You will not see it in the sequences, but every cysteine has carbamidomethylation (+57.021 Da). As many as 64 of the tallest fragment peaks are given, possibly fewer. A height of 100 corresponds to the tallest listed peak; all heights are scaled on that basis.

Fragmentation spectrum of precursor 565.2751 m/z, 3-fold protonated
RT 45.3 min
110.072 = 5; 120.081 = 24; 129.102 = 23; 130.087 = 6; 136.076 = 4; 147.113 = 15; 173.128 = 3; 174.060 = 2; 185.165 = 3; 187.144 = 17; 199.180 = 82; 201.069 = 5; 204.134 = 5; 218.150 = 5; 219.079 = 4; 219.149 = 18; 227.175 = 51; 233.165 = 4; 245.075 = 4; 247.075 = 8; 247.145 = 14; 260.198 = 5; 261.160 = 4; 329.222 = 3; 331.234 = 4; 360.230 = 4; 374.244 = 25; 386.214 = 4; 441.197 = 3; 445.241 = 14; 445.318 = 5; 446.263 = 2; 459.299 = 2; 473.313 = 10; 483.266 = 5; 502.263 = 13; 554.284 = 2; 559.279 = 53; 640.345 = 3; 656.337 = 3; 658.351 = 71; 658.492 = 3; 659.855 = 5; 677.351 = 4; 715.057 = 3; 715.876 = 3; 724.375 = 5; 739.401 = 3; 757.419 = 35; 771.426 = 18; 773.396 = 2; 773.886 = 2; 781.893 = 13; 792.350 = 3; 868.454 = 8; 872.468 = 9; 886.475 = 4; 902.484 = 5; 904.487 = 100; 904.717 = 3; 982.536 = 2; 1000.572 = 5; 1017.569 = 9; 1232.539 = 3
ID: MDEGNFKTPDIDLAK
Match confidence: confident
Modified residues: none; Calculated mass: 1692.8029 Da; Precursor error: +0.3 ppm; Explained intensity: 27%; Bond coverage: 10 of 14; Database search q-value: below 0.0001; Taxon: Mus musculus; Order not shown by the fragments: G4-F6, P9-I11
Fragment ions:
| m/z | ion |
|---|---|
| 120.081 | F immonium |
| 129.102 | y1-H2O |
| 130.087 | y1-NH3 |
| 147.113 | y1 |
| 218.150 | y2 |
| 219.079 | a2 |
| 247.075 | b2 |
| 331.234 | y3 |
| 386.214 | y7²⁺ |
| 441.197 | int PDID |
| 446.263 | y4 |
| 554.284 | int PDIDL |
| 559.279 | parent-H2O³⁺ |
| 659.855 | y12²⁺ |
| 724.375 | y13²⁺ |
| 771.426 | y7 |
| 781.893 | y14²⁺ |
| 872.468 | y8 |
| 1000.572 | y9 |
Likely also present: IIFVVGGPGSGK/2 at m/z 565.83, with y2 204.134, b2 227.175, b3 374.244, y5 445.241, b4 473.313, y6 502.263, y8 658.351, y9 757.419, y10 904.487, y11 1017.569

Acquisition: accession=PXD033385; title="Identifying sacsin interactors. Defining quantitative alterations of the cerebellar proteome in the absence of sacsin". Species listed for the study: Homo sapiens and Mus musculus. Sample conditions: strain: C57BL/6; material: cerebellum; genotype: Sacs knockout; extract: whole tissue lysate (8 M urea); method: Orbitrap Exploris 480. Protease for the digest: trypsin. The technique used to fragment the peptides was HCD.